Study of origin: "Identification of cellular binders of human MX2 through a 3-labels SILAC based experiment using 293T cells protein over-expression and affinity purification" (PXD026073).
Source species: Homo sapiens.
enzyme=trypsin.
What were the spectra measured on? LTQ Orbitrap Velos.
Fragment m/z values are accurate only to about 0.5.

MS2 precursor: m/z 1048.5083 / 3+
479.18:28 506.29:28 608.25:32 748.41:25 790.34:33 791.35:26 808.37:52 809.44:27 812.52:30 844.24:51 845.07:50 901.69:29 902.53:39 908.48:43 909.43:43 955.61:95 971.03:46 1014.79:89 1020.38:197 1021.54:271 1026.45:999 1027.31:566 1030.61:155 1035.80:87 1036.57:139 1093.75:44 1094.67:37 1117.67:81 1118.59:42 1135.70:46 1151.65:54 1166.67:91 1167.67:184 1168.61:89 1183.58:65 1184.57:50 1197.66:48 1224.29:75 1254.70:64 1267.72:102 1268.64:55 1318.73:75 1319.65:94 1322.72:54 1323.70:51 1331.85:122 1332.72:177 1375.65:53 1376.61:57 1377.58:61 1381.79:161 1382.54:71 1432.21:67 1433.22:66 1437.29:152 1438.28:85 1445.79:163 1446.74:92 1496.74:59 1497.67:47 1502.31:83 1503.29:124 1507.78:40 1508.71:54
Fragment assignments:
479.18 → b4
608.25 → b5 +E
808.37 → b7 +SI
955.61 → b8 +F
1117.67 → b19^2+
1197.66 → b20^2+ +C[Carbamidomethyl]
1318.73 → b22^2+ +IE
1375.65 → b23^2+ +N
1432.21 → b24^2+ +L
1167.67 → y9-18
790.34 → b7-18
809.44 → b7 M+1
Proposed peptides:
1. HNQVESIFLSAIDM[Oxidation]YGHQFC[Carbamidomethyl]IENLQK[Label:13C(6)] (99%)
Mass error: +2.6 ppm; Backbone bonds with an ion: 9 of 25; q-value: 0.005; Taxon: Homo sapiens; Neutral mass: 3142.503 Da; Order not shown by the fragments: H1-V4, S6-I7, L9-F19, I21-E22, Q25-K26